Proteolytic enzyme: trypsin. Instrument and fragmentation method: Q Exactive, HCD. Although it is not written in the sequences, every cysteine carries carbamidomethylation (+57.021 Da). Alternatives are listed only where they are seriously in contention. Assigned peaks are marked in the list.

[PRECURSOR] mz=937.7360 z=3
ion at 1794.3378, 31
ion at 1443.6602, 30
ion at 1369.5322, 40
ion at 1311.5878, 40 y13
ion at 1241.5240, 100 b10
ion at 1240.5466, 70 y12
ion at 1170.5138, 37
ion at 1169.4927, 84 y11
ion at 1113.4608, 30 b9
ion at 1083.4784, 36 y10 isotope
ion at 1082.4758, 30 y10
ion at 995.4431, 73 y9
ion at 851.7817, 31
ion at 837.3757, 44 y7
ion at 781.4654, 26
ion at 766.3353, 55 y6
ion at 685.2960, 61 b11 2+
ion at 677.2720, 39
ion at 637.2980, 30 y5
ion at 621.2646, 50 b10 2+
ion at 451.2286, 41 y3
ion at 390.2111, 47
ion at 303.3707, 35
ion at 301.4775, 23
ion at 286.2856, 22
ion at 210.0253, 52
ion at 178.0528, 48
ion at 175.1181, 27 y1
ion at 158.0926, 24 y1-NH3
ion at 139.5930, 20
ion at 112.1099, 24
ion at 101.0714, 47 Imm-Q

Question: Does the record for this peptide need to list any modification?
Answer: No modifications to list.

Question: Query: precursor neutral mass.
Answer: Using (m/z − 1.00728) × 3, the mass is 2810.186 Da.

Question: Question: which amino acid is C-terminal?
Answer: Arginine, i.e. R.

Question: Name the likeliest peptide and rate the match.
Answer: FAEEHPECLQQMAASSGTAEADFER
Estimated probability: 0.99